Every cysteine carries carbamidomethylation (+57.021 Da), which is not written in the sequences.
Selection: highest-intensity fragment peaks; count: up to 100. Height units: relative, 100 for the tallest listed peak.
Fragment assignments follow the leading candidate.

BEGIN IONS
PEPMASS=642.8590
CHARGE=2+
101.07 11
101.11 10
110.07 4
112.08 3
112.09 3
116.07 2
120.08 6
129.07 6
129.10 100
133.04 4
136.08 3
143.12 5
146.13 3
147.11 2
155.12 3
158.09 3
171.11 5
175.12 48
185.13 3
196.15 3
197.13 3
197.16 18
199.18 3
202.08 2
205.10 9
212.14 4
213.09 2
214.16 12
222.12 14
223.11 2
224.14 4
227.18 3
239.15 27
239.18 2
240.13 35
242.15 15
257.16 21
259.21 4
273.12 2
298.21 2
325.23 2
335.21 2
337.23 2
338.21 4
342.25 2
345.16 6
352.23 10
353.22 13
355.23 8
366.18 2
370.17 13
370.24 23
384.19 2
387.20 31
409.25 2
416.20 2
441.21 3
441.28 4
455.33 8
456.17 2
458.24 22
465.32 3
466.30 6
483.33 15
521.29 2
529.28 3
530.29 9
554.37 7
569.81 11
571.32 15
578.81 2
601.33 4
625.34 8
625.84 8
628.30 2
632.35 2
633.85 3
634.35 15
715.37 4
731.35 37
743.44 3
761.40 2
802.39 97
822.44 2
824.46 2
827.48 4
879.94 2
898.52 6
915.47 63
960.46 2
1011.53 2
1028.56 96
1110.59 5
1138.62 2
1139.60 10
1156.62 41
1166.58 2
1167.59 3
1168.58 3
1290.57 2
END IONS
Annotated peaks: y1 +R (175.12) | y3 +PD (387.20) | y4 +A (458.24) | y5 +L (571.32) | y6 +C (731.35) | y6^2 (366.18) | y7 +A (802.39) | y8 +I (915.47) | y9 +L (1028.56) | y10 +Q (1156.62) | y10^2 (578.81) | b2 +KQ (257.16) | b3 +L (370.24) | b4 +I (483.33) | b5 +A (554.37) | b7 +CL (827.48) | b8 +A (898.52) | b10 +PD (1110.59) | y1-NH3 (158.09) | y2-NH3 (273.12) | y3-NH3 (370.17) | y4-NH3 (441.21) | y9-NH3 (1011.53) | y10-NH3 (1139.60) | y10-H2O^2 (569.81) | b2-H2O (239.15) | b2-NH3 (240.13) | b3-H2O (352.23) | b3-NH3 (353.22) | b4-H2O (465.32) | b4-NH3 (466.30) | a1 (101.11) | a3 (342.25) | a4 (455.33) | p-H2O^2 (633.85) | p-NH3^2 (634.35) | int IA (185.13) | int LI-CO (199.18) | int PD (213.09) | int QL-CO (214.16) | int LI (227.18) | int QL (242.15) | int LIA (298.21) | int IAC (345.16) | int QLI (355.23) | Q immonium (101.07) | R-NH3 immonium (112.09) | C(cam) immonium (133.04)
Hits:
  KQLIACLAPDR, probability 99%
Modifications: only the fixed ones | Molecular formula: C55H97N17O16S | Theoretical neutral mass: 1283.7020 Da | Error: +1.1 ppm | Share of listed intensity explained: 72% | Protein's organism: Burkholderia thailandensis | Precursor neutral mass: 1283.703 Da | Residues the ladder does not order: P9-D10

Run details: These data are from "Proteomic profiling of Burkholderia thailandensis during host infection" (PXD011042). The study covers Homo sapiens and Burkholderia thailandensis. Conditions of this sample: extract: total lysate (input); fraction: gel band 9. Proteins were proteolysed with trypsin. Instrument | Q Exactive.